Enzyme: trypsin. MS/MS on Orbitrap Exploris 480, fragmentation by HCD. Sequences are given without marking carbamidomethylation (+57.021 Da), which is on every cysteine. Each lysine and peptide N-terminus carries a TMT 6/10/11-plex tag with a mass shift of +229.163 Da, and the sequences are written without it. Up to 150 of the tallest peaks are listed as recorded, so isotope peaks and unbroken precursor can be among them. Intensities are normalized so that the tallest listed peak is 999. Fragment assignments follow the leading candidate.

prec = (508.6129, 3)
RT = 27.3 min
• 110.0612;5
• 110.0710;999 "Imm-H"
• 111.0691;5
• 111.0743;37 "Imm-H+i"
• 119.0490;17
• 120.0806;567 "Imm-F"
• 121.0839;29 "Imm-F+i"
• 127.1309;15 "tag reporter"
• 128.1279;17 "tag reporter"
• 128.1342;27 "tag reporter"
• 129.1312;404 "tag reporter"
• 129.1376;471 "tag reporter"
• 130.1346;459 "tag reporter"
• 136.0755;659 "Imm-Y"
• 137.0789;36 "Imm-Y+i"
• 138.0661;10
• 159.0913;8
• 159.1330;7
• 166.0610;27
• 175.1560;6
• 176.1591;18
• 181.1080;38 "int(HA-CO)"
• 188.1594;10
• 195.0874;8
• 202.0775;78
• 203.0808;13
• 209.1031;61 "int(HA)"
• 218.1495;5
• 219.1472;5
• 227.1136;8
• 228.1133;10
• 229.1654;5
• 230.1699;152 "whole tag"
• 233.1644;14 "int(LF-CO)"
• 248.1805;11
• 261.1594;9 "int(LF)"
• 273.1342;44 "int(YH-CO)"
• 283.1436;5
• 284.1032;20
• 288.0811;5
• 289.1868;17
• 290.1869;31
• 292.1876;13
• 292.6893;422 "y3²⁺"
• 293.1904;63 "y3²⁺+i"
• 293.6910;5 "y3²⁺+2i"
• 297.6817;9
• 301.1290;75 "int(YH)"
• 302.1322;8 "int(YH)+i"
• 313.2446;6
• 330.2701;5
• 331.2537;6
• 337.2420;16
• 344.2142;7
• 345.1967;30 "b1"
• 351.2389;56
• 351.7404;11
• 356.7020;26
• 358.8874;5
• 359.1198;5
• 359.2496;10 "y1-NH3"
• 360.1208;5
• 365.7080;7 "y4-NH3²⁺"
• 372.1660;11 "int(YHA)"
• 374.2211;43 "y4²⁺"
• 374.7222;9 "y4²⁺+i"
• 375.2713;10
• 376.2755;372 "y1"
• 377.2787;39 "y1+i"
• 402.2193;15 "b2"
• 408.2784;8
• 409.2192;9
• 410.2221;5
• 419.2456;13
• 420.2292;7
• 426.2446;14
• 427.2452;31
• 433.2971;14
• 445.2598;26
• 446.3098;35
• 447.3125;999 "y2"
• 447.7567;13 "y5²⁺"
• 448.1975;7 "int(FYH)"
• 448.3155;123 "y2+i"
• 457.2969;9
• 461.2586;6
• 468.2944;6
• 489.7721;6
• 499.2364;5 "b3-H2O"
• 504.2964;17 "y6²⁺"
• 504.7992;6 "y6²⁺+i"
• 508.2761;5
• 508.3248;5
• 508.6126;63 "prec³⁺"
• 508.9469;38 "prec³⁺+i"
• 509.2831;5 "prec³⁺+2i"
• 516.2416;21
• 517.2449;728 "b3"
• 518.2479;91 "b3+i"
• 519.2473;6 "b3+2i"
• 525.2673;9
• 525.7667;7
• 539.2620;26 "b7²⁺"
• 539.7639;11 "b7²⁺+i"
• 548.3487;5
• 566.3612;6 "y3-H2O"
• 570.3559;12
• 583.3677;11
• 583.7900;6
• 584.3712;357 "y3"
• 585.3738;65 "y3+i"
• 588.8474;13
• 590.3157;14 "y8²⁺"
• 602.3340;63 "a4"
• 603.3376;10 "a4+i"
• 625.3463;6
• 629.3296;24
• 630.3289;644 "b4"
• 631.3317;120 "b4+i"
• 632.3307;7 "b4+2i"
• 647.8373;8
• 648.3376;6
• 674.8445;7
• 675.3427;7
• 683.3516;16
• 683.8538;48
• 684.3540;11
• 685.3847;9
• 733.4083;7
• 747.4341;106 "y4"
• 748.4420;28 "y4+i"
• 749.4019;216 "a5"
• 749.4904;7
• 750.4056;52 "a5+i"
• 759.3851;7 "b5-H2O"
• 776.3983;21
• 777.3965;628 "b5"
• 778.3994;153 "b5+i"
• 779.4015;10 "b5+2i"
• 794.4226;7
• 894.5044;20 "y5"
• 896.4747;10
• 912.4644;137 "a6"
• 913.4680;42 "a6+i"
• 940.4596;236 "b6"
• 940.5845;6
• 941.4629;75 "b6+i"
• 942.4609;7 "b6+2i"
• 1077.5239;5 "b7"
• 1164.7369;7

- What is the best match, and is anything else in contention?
  1. DGDLFYHAK - 0.99

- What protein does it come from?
  3'-phosphate/5'-hydroxy nucleic acid ligase (EG352_21530, A0AAD0YXB5, Chryseobacterium indologenes), residues 311 to 319; it is shared, with other genes numbering 5.

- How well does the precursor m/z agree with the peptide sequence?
  The error is -1.1 ppm, given a calculated m/z of 508.6135.